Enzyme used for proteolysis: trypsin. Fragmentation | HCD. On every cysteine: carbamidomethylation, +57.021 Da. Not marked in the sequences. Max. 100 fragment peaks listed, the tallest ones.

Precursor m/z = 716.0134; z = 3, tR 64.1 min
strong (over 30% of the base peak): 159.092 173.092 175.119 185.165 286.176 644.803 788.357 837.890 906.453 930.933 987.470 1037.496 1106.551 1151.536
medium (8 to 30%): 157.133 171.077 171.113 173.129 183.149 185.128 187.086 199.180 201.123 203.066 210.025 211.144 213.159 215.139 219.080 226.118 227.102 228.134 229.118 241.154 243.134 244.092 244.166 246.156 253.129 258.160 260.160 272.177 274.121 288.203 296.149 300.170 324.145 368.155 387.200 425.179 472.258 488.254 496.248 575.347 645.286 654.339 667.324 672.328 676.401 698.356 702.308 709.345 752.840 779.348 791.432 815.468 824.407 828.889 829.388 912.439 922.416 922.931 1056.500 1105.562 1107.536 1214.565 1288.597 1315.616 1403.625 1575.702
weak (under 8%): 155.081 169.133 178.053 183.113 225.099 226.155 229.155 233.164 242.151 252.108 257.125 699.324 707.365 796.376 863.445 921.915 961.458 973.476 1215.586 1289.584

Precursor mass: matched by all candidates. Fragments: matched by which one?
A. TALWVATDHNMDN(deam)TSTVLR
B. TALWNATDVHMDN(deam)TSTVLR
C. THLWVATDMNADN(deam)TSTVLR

Answer: A

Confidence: confident
Explained peaks:
| m/z | ion |
|---|---|
| 175.119 | y1 |
| 288.203 | y2 |
| 575.347 | y5 |
| 676.401 | y6 |
| 791.432 | y7 |
| 906.453 | y8 |
| 1037.496 | y9 |
| 1151.536 | y10 |
| 1288.597 | y11 |
| 644.803 | y11^2 |
| 1403.625 | y12 |
| 702.308 | y12^2 |
| 752.840 | y13^2 |
| 1575.702 | y14 |
| 788.357 | y14^2 |
| 837.890 | y15^2 |
| 930.933 | y16^2 |
| 987.470 | y17^2 |
| 173.092 | b2 |
| 286.176 | b3 |
| 472.258 | b4 |
| 779.348 | y14-H2O^2 |
| 828.889 | y15-H2O^2 |
| 829.388 | y15-NH3^2 |
| 922.416 | y16-NH3^2 |
| 155.081 | b2-H2O |
| 157.133 | internal-AL-CO |
| 171.113 | internal-VA |
| 173.129 | internal-TV-CO |
| 183.113 | internal-TV-H2O |
| 185.128 | internal-AL |
| 185.165 | internal-VL-CO |
| 201.123 | internal-TV |
| 213.159 | internal-VL |
| 252.108 | internal-HN |
| 272.177 | internal-LW-CO |
| 300.170 | internal-LW |
| 425.179 | internal-ATDH |
| 159.092 | imm(W) |